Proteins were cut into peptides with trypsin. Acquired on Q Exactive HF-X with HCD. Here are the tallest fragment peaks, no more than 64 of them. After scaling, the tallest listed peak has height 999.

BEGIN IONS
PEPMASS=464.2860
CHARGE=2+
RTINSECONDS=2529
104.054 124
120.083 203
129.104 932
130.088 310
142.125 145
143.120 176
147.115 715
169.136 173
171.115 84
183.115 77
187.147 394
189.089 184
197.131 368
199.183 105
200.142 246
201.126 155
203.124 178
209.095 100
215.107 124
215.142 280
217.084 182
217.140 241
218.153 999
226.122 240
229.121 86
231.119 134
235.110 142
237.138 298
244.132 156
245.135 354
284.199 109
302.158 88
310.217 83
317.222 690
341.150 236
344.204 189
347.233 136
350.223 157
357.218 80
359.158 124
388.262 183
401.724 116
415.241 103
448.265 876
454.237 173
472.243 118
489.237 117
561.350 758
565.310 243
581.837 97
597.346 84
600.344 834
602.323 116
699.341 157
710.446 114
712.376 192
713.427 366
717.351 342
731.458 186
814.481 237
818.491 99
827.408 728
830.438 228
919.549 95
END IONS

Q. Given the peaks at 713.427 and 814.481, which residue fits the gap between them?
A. The gap amounts to 101.054; the matching residue is threonine (T) at residue mass 101.048.

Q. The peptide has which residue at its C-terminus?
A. Lysine, symbol K.

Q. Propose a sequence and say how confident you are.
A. ITLPDGAIK
Probability correct: 0.90
Competing matches: ITLPDGIAK, probability 0.10
These differ by one swap of neighbours.

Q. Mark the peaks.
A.
- 129.104: y1-H2O
- 600.344: y6
- 147.115: y1
- 187.147: a2
- 197.131: b2-H2O
- 713.427: y7
- 130.088: y1-NH3
- 215.142: b2
- 814.481: y8
- 341.150: int. PDGA
- 388.262: y4
- 454.237: int. PDGAI
- 310.217: b3-H2O
- 357.218: y7²⁺
Further peaks fit a co-eluting peptide: IDKDTSGLLMVAK [z=3] - y2 218.153, b2 229.121, y3 317.222, y4 448.265, b4 472.243, y5 561.350, b7 717.351, y7 731.458, y8 818.491, b8 830.438